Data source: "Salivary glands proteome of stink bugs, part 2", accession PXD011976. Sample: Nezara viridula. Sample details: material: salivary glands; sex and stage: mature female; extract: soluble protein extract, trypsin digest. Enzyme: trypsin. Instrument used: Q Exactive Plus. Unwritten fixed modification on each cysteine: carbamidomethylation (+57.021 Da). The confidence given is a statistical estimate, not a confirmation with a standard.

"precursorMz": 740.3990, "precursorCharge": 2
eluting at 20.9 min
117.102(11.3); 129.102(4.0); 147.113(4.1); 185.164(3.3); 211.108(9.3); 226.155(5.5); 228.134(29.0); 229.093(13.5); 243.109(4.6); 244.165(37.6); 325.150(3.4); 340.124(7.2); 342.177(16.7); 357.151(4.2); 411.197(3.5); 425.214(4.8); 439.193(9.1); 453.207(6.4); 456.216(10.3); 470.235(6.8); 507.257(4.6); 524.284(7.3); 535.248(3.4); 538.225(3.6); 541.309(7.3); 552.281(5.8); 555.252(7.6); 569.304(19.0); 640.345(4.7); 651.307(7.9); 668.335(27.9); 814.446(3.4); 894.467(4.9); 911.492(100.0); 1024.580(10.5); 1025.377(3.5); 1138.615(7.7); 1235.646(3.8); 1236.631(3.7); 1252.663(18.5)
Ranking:
1) VQNNLPTNQNIPK - 0.99
Molecular formula: C63H106N20O21
Calculated mass: 1478.7841 Da
Explained intensity: 84%
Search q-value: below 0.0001
Marked peaks:
147.113,y1
244.165,y2
814.446,y7
911.492,y8
1024.580,y9
1138.615,y10
1252.663,y11
228.134,b2
342.177,b3
456.216,b4
569.304,b5
1236.631,b11
129.102,y1-H2O
226.155,y2-H2O
894.467,y8-NH3
1235.646,y11-NH3
211.108,b2-NH3
325.150,b3-NH3
439.193,b4-NH3
552.281,b5-NH3
541.309,a5
229.093,internal NN
243.109,internal QN
357.151,internal QNN
470.235,internal QNNL
555.252,internal PTNQN
668.335,internal PTNQNI